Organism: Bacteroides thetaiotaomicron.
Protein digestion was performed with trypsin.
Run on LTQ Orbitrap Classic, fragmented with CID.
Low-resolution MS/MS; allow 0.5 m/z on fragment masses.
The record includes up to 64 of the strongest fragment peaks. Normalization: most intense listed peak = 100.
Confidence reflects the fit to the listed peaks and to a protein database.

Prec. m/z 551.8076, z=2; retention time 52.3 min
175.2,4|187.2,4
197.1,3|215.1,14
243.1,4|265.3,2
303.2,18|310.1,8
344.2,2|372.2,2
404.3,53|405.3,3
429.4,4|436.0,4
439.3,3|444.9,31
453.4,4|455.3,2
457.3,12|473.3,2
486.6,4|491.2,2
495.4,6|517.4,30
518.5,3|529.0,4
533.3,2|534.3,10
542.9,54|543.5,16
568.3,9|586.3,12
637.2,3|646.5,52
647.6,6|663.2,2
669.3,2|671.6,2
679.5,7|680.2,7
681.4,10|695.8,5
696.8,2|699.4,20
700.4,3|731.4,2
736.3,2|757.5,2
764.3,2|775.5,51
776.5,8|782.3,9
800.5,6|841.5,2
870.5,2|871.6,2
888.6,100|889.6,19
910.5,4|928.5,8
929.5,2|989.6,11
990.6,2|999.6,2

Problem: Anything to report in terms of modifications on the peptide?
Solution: None.

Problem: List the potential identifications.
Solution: ITLEEITQR - firm

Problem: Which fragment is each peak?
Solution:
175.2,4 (y1)|187.2,4 (a2)
197.1,3 (b2-H2O)|215.1,14 (b2)
243.1,4 (unassigned)|265.3,2 (unassigned)
303.2,18 (y2)|310.1,8 (b3-H2O)
344.2,2 (unassigned)|372.2,2 (unassigned)
404.3,53 (y3)|405.3,3 (y3 isotope)
429.4,4 (a4)|436.0,4 (unassigned)
439.3,3 (b4-H2O)|444.9,31 (y7 2+)
453.4,4 (unassigned)|455.3,2 (unassigned)
457.3,12 (b4)|473.3,2 (unassigned)
486.6,4 (unassigned)|491.2,2 (unassigned)
495.4,6 (y8 2+)|517.4,30 (y4)
518.5,3 (y4 isotope)|529.0,4 (unassigned)
533.3,2 (unassigned)|534.3,10 (unassigned)
542.9,54 (prec-H2O 2+)|543.5,16 (unassigned)
568.3,9 (b5-H2O)|586.3,12 (b5)
637.2,3 (unassigned)|646.5,52 (y5)
647.6,6 (y5 isotope)|663.2,2 (unassigned)
669.3,2 (unassigned)|671.6,2 (unassigned)
679.5,7 (unassigned)|680.2,7 (unassigned)
681.4,10 (b6-H2O)|695.8,5 (unassigned)
696.8,2 (unassigned)|699.4,20 (b6)
700.4,3 (b6 isotope)|731.4,2 (unassigned)
736.3,2 (unassigned)|757.5,2 (y6-H2O)
764.3,2 (unassigned)|775.5,51 (y6)
776.5,8 (y6 isotope)|782.3,9 (b7-H2O)
800.5,6 (b7)|841.5,2 (unassigned)
870.5,2 (unassigned)|871.6,2 (y7-NH3)
888.6,100 (y7)|889.6,19 (y7 isotope)
910.5,4 (b8-H2O)|928.5,8 (b8)
929.5,2 (b8 isotope)|989.6,11 (y8)
990.6,2 (y8 isotope)|999.6,2 (unassigned)